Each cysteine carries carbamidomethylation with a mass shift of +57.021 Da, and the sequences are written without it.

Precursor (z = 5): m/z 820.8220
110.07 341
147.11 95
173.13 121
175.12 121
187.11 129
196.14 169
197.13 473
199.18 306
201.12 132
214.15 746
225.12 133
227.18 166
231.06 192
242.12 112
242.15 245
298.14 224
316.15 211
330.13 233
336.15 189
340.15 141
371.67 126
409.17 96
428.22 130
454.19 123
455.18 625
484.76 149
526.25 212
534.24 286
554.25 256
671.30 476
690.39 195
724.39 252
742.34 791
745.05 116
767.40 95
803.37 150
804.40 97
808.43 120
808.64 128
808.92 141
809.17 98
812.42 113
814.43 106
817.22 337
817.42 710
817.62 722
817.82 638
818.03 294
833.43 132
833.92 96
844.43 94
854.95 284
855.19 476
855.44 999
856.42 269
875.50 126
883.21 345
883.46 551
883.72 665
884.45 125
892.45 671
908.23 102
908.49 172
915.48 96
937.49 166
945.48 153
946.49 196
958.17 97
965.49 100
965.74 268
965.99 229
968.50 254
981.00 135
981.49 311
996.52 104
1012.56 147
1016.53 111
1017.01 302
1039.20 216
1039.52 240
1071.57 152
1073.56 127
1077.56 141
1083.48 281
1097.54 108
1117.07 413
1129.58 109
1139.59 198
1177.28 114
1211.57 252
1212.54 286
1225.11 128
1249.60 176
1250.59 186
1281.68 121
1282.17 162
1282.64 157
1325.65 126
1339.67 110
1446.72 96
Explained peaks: {"y7": 855.44, "y6": 742.34, "a2": 214.15, "precursor-NH3(5+) 13C": 817.62, "precursor-NH3(5+)": 817.42, "y15(2+)": 892.45, "precursor-NH3(5+) 13C2": 817.82, "b4-NH3": 455.18, "y5": 671.30, "immonium H": 110.07, "precursor-H2O(5+)": 817.22, "precursor-NH3(5+) 13C3": 818.03, "y4": 534.24, "b5-NH3": 554.25, "y8": 968.50, "y10": 1211.57, "b2": 242.15, "internal DDV": 330.13, "y30(3+)": 1139.59, "y5(2+)": 336.15, "y8(2+)": 484.76, "b3-NH3": 340.15, "y28(3+)": 1077.56, "b2-NH3": 225.12, "y7(2+)": 428.22, "y6(2+)": 371.67, "b4-H2O": 454.19, "y1": 175.12, "y31(3+)": 1177.28, "y11": 1339.67, "y9": 1097.54, "b15-NH3(2+)": 767.40}
Candidate peptides:
1. QIDDVLSVASVRPAVLQVECHPYLAQNELIAHCQAR, probable, 90%
Elemental formula: C177H287N53O55S2
Calculated mass: 4099.0732 Da
Backbone bonds with an ion: 14 of 35
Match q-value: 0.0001
Source protein: Aldo-keto reductase family 1 member A1 (AKR1A1, Q3ZCJ2)
Residues whose order the peaks leave open: Q1-I2, D3-V5, S7-V8, A9-H21, P22-A25, C33-A35

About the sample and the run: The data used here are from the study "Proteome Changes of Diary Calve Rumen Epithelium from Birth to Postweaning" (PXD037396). Sample organism: Bos taurus. Rumen epithelium ground in liquid nitrogen, lysed in urea buffer, reduced, alkylated, acetone precipitated, trypsin digested and C18 desalted. Label-free nanoLC-MS/MS on a C18 column with a Q Exactive HF, data-dependent top-40 HCD. The sample: strain: Holstein; material: rumen epithelium. Protease for the digest: trypsin. Run on Q Exactive HF, fragmented with HCD.